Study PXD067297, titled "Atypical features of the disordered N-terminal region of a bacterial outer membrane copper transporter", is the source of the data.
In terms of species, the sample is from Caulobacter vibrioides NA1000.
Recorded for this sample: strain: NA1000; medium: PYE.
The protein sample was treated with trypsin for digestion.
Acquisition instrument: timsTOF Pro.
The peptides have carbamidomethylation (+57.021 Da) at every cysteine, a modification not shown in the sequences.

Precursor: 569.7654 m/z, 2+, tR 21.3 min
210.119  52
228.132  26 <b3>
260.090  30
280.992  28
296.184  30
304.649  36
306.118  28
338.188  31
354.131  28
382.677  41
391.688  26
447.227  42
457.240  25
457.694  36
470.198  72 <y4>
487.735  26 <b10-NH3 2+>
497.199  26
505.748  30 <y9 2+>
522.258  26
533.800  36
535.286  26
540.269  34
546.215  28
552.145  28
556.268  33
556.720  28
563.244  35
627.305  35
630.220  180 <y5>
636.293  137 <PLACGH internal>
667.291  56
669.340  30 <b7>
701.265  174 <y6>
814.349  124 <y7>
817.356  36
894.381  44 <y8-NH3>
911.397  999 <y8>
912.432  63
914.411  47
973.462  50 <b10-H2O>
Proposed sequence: AGVPLACGHQE
Confidence: confident
Modified residues: only the fixed ones | Elemental formula: C47H75N15O16S | Precursor error: -6.5 ppm | Backbone bonds with an ion: 6 of 10 | Protein: MviM-like NAD-dependent oxidoreductase (CCNA_02094, A0A0H3CB32) | Location: 113-123 | Species: Caulobacter vibrioides | Measured neutral mass: 1137.516 Da